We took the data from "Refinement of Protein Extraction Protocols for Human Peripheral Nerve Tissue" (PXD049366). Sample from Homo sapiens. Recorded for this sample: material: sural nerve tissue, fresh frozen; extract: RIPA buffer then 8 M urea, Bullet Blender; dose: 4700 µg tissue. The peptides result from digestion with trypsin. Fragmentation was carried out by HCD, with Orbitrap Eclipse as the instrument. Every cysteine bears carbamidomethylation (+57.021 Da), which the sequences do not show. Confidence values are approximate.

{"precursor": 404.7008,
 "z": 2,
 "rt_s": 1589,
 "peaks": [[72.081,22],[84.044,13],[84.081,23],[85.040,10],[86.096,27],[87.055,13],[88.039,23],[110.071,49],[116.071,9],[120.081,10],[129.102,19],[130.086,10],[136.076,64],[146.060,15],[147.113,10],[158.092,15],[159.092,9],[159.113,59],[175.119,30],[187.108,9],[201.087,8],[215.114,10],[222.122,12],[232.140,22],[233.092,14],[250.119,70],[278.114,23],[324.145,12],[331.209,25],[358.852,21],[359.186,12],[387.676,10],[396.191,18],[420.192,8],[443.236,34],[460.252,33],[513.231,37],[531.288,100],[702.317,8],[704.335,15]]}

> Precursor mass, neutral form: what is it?
Subtract 1.00728 from the m/z and multiply the result by 2: 807.387 Da.

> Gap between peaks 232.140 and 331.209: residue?
The gap comes to 99.069. The residue that fits is valine (V), residue mass 99.068.

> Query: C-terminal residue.
Arginine, i.e. R.

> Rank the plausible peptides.
NYAEVGR, confident, 99%

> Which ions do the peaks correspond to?
531.288 = y5 | 250.119 = a2 | 136.076 = immonium Y | 460.252 = y4 | 175.119 = y1 | 331.209 = y3 | 278.114 = b2 | 72.081 = immonium V | 232.140 = y2 | 396.191 = precursor-NH3^2+ | 158.092 = y1-NH3 | 84.044 = immonium E-H2O | 87.055 = a1 | 215.114 = y2-NH3 | 201.087 = internal AE

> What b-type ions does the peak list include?
b2.